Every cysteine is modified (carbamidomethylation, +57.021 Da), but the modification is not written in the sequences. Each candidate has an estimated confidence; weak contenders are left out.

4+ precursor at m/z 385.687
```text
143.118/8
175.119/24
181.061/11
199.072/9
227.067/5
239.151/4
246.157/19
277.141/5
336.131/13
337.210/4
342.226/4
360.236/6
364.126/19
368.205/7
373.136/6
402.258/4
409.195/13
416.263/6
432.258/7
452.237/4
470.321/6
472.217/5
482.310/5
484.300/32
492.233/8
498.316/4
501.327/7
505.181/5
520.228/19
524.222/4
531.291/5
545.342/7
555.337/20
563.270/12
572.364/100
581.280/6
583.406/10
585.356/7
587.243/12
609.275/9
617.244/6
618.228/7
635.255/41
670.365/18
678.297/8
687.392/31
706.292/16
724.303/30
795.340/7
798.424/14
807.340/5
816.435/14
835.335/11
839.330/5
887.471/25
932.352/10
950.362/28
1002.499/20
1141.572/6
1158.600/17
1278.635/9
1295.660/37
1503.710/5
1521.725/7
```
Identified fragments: 175.119 (y1 +R), 246.157 (y2 +A), 402.258 (y3 +R), 501.327 (y4 +V), 572.364 (y5 +A), 687.392 (y6 +D), 816.435 (y7 +E), 887.471 (y8 +A), 1002.499 (y9 +D), 1158.600 (y10 +R), 1295.660 (y11 +H), 724.303 (b6), 484.300 (y4-NH3), 555.337 (y5-NH3), 670.365 (y6-NH3), 798.424 (y7-H2O), 1141.572 (y10-NH3), 1278.635 (y11-NH3), 227.067 (b2-H2O), 364.126 (b3-H2O), 520.228 (b4-H2O), 635.255 (b5-H2O), 706.292 (b6-H2O), 835.335 (b7-H2O), 950.362 (b8-H2O), 409.195 (internal DHR), 472.217 (internal RDAE), 524.222 (internal DHRD)
Sequence: EDHRDAEDAVRAR (confident)
Molecular formula: C60H98N24O24 | Calculated monoisotopic mass: 1538.7186 Da | Bond coverage: 11 of 12 | Measured neutral mass: 1538.719 Da | Order not fixed by the main ion series: E1-D2

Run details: The sample was prepared from Caenorhabditis elegans. Sample details: strain: syp-4::ha(ie29); gfp::cosa-1(meIs8); genotype: HA-tagged SYP-4, GFP-tagged COSA-1; material: meiotic nuclei from germline; time: young adult (48 hours after L1); medium: peptone-enriched nematode growth medium with E. coli OP50; treatment: bait: anti-HA antibody (SYP-4::HA); extract: anti-HA immunoprecipitation, in-gel digestion. Proteins were subjected to digestion with chymotrypsin.